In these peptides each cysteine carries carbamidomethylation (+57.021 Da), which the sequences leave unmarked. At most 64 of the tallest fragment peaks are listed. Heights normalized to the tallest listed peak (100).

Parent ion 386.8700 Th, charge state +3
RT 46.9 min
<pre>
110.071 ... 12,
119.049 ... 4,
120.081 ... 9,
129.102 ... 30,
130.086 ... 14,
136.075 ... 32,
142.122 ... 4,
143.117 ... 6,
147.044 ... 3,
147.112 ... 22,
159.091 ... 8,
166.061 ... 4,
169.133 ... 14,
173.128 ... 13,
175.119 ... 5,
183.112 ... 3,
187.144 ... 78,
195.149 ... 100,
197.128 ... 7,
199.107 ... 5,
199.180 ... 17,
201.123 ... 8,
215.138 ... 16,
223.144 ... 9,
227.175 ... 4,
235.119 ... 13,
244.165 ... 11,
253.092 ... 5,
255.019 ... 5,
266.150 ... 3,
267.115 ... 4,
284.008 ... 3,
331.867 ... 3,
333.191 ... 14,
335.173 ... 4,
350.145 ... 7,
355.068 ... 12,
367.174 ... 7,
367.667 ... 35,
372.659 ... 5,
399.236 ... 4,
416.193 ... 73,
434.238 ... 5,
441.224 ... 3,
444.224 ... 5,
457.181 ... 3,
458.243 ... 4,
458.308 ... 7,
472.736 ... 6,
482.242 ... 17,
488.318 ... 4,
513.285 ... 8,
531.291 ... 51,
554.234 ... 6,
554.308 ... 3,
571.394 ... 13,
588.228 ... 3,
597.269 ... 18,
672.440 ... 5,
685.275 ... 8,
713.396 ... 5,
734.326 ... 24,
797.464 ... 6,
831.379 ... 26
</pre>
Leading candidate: TLIPHDFGMK
Certainty: 99%
Modifications: none | Elemental formula: C53H83N13O14S | Monoisotopic mass: 1157.5903 Da | Mass error: -1.8 ppm | Intensity explained: 53% | Backbone bonds with an ion: 8 of 9 | Protein match: Poly [ADP-ribose] polymerase 1 (PARP1, P09874) | Location: 738-747 | Species: Homo sapiens | Measured neutral mass: 1157.588 Da
What each peak is: 110.071 immonium H; 120.081 immonium F; 129.102 y1-H2O; 130.086 y1-NH3; 147.112 y1; 187.144 a2; 197.128 b2-H2O; 199.180 int. LI-CO; 215.138 b2; 227.175 int. LI; 235.119 int. PH; 253.092 int. HD; 335.173 y3; 350.145 int. PHD; 367.667 y6++; 416.193 y7++; 441.224 b8++; 457.181 int. HDFG; 472.736 y8++; 482.242 y4; 554.234 int. PHDFG; 597.269 y5; 685.275 int. PHDFGM; 734.326 y6; 831.379 y7

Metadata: Organism: Homo sapiens. Tandem mass spectra were obtained by HCD.